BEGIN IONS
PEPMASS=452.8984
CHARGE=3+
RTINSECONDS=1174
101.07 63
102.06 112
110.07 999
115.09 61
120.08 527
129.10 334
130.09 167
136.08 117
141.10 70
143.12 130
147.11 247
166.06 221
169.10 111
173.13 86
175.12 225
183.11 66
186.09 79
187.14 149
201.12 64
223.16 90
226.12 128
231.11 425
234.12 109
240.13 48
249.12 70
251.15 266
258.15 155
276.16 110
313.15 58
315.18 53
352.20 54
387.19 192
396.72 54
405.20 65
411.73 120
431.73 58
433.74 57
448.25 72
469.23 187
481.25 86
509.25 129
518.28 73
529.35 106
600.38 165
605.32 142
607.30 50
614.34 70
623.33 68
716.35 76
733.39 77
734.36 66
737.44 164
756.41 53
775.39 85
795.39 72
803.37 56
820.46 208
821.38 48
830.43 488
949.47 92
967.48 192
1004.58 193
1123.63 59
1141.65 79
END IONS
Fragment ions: [(147.11, "y1"), (276.16, "y2"), (405.20, "y3"), (518.28, "y4"), (605.32, "y5"), (830.43, "y7"), (967.48, "y8"), (129.10, "y1-H2O"), (130.09, "y1-NH3"), (258.15, "y2-H2O"), (387.19, "y3-H2O"), (716.35, "y6-NH3"), (949.47, "y8-H2O"), (509.25, "b4-H2O"), (734.36, "b6-H2O"), (102.06, "a1"), (249.12, "a2"), (173.13, "SI-CO internal"), (183.11, "SI-H2O internal"), (201.12, "SI internal"), (223.16, "IH-CO internal"), (226.12, "PQ internal"), (251.15, "IH internal"), (313.15, "PQS internal"), (110.07, "imm. H"), (120.08, "imm. F")]
Possible sequences:
- EFIHPQSIEEK | 99%
Formula: C61H93N15O20
Error: +0.9 ppm
Protein match: Arginyl-tRNA--protein transferase 1 (Ate1, Q9Z2A5)
Location: 168-178
Organism: Mus musculus

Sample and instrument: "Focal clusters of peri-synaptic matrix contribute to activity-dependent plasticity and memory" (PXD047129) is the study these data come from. Organism of origin: Mus musculus. Proteolytic enzyme: trypsin. The experiment used Q Exactive HF as its mass spectrometer.